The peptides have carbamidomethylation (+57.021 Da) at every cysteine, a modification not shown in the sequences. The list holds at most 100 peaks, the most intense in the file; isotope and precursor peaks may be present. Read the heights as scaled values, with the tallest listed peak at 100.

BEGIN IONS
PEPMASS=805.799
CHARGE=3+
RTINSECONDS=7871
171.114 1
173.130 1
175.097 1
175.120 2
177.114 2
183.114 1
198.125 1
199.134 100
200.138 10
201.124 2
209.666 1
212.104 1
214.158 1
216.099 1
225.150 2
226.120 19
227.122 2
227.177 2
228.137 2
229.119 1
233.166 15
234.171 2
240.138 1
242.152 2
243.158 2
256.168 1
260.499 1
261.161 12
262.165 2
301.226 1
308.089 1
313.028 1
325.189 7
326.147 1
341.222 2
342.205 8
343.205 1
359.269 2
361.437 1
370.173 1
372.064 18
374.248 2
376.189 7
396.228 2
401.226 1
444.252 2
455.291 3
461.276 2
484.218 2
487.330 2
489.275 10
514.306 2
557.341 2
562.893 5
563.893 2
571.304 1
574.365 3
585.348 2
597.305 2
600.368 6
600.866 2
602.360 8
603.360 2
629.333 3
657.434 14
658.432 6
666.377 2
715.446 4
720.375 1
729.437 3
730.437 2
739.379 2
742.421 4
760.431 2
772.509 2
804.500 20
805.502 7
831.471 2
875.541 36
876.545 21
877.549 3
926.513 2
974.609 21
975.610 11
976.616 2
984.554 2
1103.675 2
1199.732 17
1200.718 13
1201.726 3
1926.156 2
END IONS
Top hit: LFLDLLSAAGTNPQVAFGLQLVK (99%)
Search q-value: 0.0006; Organism: Ixodes scapularis; Residues the ladder does not order: L1-F2, S7-N12, P13-Q14, A16-F17, G18-L19, L21-K23
Fragment matches: 233.17 = a2 | 234.17 = a2 isotope | 261.16 = b2 | 262.17 = b2 isotope | 325.19 = int(PQV) | 341.22 = int(QLV) | 342.21 = int(LDL) | 343.21 = int(LDL) isotope | 359.27 = y3 | 370.17 = int(GTNP) | 374.25 = b3 | 376.19 = int(FLD) | 396.23 = int(PQVA) | 455.29 = int(LDLL) | 461.28 = a4 | 487.33 = y4 | 489.28 = b4 | 574.37 = a5 | 600.37 = y11^2+ | 600.87 = y11^2+ isotope | 602.36 = b5 | 603.36 = b5 isotope | 657.43 = y6 | 658.43 = y6 isotope | 715.45 = b6 | 875.54 = y8 | 876.55 = y8 isotope | 877.55 = y8 2nd isotope | 974.61 = y9 | 975.61 = y9 isotope | 976.62 = y9 2nd isotope | 1199.73 = y11

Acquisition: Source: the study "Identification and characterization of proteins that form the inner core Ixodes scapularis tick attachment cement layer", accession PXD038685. Species listed for the study: Ixodes scapularis and Oryctolagus cuniculus. The study identifies proteins forming the inner core layer of Ixodes scapularis attachment cement, aiming to find targets whose disruption would prevent tick feeding. Cement was isolated by laser-capture microdissection from cryosections of rabbit skin biopsies at sites where adult female ticks had been attached for 6 h or 24 h, and proteins were identified by LC-MS/MS, with unfed tick mouthparts used for comparison. Protease: trypsin. Spectrometer: Q Exactive HF.